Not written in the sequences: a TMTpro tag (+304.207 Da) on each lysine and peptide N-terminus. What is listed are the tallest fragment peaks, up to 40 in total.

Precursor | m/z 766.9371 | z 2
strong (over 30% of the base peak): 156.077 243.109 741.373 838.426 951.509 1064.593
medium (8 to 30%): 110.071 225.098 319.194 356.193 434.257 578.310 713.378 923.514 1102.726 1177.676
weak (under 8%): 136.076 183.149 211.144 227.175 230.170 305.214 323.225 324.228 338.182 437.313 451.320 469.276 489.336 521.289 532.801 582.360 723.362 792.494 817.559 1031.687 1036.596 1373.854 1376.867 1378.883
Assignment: ESGYPLIILSH (99%)
Modified residues: only the fixed ones; Theoretical neutral mass: 1531.8571 Da; Mass error: +1.7 ppm; Intensity explained: 89%; Protein: Platelet-activating factor acetylhydrolase 2, cytoplasmic (Pafah2, Q8VDG7); Position in protein: 97-107; Organism: Mus musculus; Peptide ends: one end was not made by the enzyme; Residues whose order the peaks leave open: none
Matched peaks: 110.071 = immonium H | 136.076 = immonium Y | 156.077 = y1 | 183.149 = internal PL-CO | 211.144 = internal PL | 225.098 = y2-H2O | 227.175 = internal LI | 243.109 = y2 | 305.214 = cleaved tag | 324.228 = internal PLI | 338.182 = y3-H2O | 356.193 = y3 | 434.257 = b1 | 437.313 = internal PLII | 469.276 = y4 | 521.289 = b2 | 578.310 = b3 | 582.360 = y5 | 713.378 = a4 | 723.362 = b4-H2O | 741.373 = b4 | 792.494 = y7 | 838.426 = b5 | 923.514 = a6 | 951.509 = b6 | 1036.596 = a7 | 1064.593 = b7 | 1177.676 = b8

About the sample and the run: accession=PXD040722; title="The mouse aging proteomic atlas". The sample material stems from Mus musculus. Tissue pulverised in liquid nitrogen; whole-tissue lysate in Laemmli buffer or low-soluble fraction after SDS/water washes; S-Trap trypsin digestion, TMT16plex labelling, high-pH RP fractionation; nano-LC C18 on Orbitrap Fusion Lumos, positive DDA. Recorded for this sample: strain: C57BL/6J; genotype: wild type; mixed in run: ages 6, 15, 24 and 30 months. Proteolysis was carried out with trypsin. For these measurements the instrument was Orbitrap Fusion Lumos.